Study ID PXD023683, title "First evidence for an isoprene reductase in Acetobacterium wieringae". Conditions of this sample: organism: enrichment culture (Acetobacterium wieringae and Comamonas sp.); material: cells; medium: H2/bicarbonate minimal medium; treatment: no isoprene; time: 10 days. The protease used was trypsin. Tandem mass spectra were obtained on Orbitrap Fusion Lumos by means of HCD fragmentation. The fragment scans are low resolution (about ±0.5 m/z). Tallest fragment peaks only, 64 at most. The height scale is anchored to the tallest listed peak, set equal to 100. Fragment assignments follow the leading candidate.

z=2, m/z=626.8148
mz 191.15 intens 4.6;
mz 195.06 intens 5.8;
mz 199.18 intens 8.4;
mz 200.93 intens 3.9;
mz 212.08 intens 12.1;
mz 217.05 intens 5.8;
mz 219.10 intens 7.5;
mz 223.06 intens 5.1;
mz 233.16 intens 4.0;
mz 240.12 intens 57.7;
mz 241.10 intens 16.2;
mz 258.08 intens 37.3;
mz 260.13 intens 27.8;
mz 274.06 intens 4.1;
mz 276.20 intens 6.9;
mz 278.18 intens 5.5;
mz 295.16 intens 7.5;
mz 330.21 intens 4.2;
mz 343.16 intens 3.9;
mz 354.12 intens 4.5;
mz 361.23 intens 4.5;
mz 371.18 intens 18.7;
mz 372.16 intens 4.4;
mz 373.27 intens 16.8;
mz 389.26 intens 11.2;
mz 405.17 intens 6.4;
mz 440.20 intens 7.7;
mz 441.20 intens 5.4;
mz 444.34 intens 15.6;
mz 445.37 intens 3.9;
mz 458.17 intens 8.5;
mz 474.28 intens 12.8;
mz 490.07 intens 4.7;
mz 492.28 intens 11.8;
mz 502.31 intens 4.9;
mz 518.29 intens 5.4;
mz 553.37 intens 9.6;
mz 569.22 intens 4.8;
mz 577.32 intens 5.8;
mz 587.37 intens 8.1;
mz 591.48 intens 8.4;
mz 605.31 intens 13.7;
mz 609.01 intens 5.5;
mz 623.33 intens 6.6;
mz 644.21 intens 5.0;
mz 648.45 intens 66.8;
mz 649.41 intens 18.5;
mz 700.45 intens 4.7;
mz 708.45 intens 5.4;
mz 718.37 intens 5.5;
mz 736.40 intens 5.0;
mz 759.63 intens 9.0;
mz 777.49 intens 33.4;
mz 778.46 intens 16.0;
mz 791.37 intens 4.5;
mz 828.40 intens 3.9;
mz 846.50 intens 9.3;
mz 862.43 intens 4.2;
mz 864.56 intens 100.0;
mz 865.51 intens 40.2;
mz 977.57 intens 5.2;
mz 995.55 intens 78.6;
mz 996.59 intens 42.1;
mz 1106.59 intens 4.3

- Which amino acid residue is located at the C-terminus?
  That is lysine (K).

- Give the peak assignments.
  260.13	y2
373.27	y3
444.34	y4
591.48	y5
648.45	y6
777.49	y7
864.56	y8
995.55	y9
258.08	b2
605.31	b5
846.50	y8-H2O
977.57	y9-H2O
553.37	y10-H2O(2+)
240.12	b2-H2O
371.18	b3-H2O
458.17	b4-H2O
587.37	b5-H2O
644.21	b6-H2O
791.37	b7-H2O
862.43	b8-H2O
361.23	a3
577.32	a5
389.26	b3 or y7(2+)
445.37	y4 13C
649.41	y6 13C
778.46	y7 13C
865.51	y8 13C
996.59	y9 13C

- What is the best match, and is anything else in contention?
  EQMSEGFAILK
Probability correct: 99%
Lower-ranked matches: none

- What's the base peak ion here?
  That peak, m/z 864.56, is y8: the last 8 residues (SEGFAILK), charge 1+.

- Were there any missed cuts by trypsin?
  Missed cleavages: none.

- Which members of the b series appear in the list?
  b2 and b5.

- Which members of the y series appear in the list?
  y2, y3, y4, y5, y6, y7, y8 and y9.